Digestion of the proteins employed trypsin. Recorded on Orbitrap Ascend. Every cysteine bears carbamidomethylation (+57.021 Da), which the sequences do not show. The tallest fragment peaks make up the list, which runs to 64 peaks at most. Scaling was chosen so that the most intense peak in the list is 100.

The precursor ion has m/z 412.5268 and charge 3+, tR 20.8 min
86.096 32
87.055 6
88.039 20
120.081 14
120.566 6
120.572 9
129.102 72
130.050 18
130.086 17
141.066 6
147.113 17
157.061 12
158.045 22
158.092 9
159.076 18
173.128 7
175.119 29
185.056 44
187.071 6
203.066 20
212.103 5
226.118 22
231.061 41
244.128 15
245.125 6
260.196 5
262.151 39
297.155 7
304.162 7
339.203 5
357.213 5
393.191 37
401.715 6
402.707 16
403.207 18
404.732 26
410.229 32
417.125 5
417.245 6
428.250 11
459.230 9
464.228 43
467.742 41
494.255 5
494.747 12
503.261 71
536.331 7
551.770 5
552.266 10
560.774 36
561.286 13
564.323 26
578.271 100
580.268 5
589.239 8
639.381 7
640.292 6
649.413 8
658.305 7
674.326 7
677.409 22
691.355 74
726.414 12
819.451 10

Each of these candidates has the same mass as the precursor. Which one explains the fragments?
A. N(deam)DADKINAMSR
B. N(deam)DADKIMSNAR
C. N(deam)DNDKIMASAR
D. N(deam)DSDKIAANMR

A, i.e. N(deam)DADKINAMSR.

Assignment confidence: 0.99
Fragment ions: 86.096: L/I immonium, 87.055: N immonium, 88.039: a1, 158.092: y1-NH3, 159.076: DA-CO internal, 175.119: y1, 187.071: DA internal, 203.066: a2, 231.061: b2, 244.128: DK internal, 245.125: y2-NH3, 262.151: y2, 357.213: DKI internal, 393.191: y3, 401.715: y7-NH3^2+, 410.229: y7^2+, 417.125: b4, 428.250: ADKI internal, 459.230: y8-NH3^2+, 464.228: y4, 467.742: y8^2+, 494.255: y9-H2O^2+, 494.747: y9-NH3^2+, 503.261: y9^2+, 551.770: y10-H2O^2+, 552.266: y10-NH3^2+, 560.774: y10^2+, 578.271: y5, 640.292: b6-H2O, 658.305: b6, 674.326: y6-NH3, 691.355: y6, 819.451: y7